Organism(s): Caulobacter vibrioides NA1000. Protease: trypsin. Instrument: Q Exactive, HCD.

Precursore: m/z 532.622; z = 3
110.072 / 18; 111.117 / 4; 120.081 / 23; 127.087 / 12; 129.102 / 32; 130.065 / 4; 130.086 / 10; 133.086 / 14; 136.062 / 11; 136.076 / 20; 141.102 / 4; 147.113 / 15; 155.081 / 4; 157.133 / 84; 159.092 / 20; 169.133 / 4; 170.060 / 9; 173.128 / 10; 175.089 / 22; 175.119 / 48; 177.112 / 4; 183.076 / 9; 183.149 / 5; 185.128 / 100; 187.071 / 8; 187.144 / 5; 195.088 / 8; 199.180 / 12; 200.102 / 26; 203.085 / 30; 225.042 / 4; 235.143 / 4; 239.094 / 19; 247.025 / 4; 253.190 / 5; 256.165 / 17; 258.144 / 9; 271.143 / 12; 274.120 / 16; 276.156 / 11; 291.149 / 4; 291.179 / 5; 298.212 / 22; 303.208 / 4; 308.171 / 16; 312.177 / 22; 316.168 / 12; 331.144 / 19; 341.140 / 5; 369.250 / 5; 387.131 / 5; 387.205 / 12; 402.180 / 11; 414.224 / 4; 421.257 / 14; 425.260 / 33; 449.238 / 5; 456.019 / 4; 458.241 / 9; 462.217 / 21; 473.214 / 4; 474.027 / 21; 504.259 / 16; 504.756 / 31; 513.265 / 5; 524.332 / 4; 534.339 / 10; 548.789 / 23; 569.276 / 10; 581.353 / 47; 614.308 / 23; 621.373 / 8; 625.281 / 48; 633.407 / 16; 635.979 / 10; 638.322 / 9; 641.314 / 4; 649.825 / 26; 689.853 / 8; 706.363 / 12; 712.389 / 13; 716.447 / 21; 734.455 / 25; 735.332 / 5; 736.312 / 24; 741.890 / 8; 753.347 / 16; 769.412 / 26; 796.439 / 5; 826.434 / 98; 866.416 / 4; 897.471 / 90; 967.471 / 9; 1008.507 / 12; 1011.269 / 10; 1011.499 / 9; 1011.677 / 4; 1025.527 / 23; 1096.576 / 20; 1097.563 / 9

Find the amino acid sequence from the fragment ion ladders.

Precursor neutral mass is 1594.844 Da (m/z 532.622, charge state 3+).

Starting from water plus a proton (19.018), the y series reads from the C-terminus:
y1 175.119: +156.101 = R
y2 312.177: +137.058 = H
y3 425.260: +113.083 = L/I
y4 524.332: +99.072 = V
y5 581.353: +57.021 = G
y6 712.389: +131.036 = M
y7 769.412: +57.023 = G
y8 826.434: +57.022 = G
y9 897.471: +71.037 = A
y10 1025.527: +128.056 = Q
y11 1096.576: +71.049 = A
Subtract the last y ion from the whole peptide (MH+): 499.28 = an unassigned stretch

The b ladder begins at 1.007 (a proton) and is read from the N-terminus:
b2 185.128: +184.121 = possibly A + L/I
b3 298.212: +113.084 = L/I
b4 369.250: +71.038 = A

From b 369.250, y 1096.576 and the neutral mass: 131.03 = M

Partial sequence: (184.121 Da)LAMAQAGGMGVLHR. Any L could be I.

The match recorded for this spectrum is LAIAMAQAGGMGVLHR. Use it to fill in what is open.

184.121 = LA (calculated 184.121)
The whole peptide comes to 1594.844 Da, against 1594.844 measured.

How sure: near certain, 99%
Ion assignments: 185.128: b2 | 826.434: y8 | 897.471: y9 | 157.133: a2 | 175.119: y1 | 581.353: y5 | 425.260: y3 | 504.756: y10-NH3^2+ | 203.085: int AM | 649.825: y13^2+ | 769.412: y7 | 200.102: int AQ | 614.308: y12^2+ | 548.789: y11^2+ | 1025.527: y10 | 298.212: b3 | 312.177: y2 | 175.089: int AM-CO | 1096.576: y11 | 331.144: int MAQ | 110.072: imm H | 256.165: int AIA | 274.120: int AMA | 712.389: y6 | 387.205: int AIAM | 316.168: int IAM | 1008.507: y10-NH3 | 706.363: y14^2+ | 402.180: int AMAQ | 741.890: y15^2+ | 291.179: y5^2+ | 449.238: y9^2+ | 369.250: b4 | 513.265: y10^2+ | 641.314: y13-NH3^2+ | 524.332: y4